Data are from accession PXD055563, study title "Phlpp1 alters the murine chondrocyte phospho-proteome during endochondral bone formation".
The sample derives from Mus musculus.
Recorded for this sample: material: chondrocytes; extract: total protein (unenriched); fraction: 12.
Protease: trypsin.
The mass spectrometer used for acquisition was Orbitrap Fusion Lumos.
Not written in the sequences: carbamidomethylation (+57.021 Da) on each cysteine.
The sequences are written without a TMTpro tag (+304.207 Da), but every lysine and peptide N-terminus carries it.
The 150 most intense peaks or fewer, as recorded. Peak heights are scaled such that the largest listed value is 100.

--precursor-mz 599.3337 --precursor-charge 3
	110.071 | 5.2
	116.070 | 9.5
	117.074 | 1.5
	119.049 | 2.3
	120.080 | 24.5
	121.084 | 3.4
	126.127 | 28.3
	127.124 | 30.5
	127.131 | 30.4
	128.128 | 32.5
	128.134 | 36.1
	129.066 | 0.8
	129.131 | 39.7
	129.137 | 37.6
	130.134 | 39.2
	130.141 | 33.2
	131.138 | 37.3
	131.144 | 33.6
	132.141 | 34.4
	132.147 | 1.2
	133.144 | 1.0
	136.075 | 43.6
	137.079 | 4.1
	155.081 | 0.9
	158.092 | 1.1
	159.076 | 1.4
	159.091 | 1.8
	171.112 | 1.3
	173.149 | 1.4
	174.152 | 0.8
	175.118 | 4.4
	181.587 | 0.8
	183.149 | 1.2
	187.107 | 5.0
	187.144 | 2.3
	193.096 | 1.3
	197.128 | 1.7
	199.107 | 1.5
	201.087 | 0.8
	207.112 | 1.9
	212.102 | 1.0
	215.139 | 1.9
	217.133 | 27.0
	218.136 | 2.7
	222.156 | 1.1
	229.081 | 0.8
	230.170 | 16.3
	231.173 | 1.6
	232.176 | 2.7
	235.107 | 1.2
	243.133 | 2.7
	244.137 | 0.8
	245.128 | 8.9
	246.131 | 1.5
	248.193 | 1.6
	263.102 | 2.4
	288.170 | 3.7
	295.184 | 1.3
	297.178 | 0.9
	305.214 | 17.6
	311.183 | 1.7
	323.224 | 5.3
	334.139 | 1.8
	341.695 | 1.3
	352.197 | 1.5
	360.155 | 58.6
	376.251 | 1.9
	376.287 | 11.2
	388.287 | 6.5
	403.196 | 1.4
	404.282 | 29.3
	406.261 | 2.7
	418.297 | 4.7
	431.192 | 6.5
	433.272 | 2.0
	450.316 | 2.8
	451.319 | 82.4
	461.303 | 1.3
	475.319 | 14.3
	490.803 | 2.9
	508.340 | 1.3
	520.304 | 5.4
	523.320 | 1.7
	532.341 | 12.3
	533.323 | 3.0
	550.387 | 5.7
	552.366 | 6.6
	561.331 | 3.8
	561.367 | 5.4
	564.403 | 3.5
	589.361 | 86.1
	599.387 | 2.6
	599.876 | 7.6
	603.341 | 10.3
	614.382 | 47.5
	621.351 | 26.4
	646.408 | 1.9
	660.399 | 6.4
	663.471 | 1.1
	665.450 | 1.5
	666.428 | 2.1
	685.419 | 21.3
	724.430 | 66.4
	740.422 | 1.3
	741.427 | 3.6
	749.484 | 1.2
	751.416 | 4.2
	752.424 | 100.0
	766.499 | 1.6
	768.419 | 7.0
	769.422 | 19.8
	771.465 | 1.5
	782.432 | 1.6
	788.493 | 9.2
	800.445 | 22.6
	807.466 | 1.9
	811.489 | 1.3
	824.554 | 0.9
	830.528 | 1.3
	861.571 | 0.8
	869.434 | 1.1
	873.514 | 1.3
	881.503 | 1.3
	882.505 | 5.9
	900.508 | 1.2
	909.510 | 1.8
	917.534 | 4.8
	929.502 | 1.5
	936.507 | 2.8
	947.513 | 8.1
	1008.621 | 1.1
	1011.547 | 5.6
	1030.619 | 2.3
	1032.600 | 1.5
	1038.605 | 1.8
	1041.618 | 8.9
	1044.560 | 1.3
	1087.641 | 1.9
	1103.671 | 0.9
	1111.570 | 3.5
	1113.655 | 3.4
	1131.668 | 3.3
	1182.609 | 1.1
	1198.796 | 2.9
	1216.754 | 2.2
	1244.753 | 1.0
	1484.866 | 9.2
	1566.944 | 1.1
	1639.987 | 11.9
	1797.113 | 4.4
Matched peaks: immonium F 120.080 | immonium F+i 121.084 | tag reporter 126.127 | tag reporter 127.124 | tag reporter 127.131 | tag reporter 128.128 | tag reporter 128.134 | int. AG 129.066 | tag reporter 129.131 | tag reporter 129.137 | tag reporter 130.134 | tag reporter 130.141 | tag reporter 131.138 | tag reporter 131.144 | tag reporter 132.141 | tag reporter 132.147 | tag reporter 133.144 | immonium Y 136.075 | immonium Y+i 137.079 | int. AY-CO 207.112 | int. PF-CO 217.133 | int. PF-CO+i 218.136 | int. AY 235.107 | int. PF 245.128 | int. PF+i 246.131 | int. FD 263.102 | intact tag 305.214 | int. FDA 334.139 | int. PFD 360.155 | a1 376.287 | b1 404.282 | int. PFDA 431.192 | y1 451.319 | b2 475.319 | b3 532.341 | a4 561.367 | b4 589.361 | y2 614.382 | y3 685.419 | a5 724.430 | b5 752.424 | y4-H2O 782.432 | y4 800.445 | y5-H2O 929.502 | y5 947.513 | y6 1044.560 | b8 1111.570 | b9 1182.609
ID: VAGGYPFDAYK (prob. 99%)
Explained intensity: 77%
Bond coverage: 10 of 10
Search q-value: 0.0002
Protein: Ubiquitin-like modifier-activating enzyme 6 (Uba6, Q8C7R4)
Location: 912-922
Taxon: Mus musculus
Observed mass: 1794.979 Da
Likely co-fragmented peptide: RVLDELTLTK (3+, m/z 599.38): y2 552.366 | y3 665.450 | y4 766.499 | b4 788.493 | b5 917.534 | y6 1008.621 | b6 1030.619 | b7 1131.668 | b8 1244.753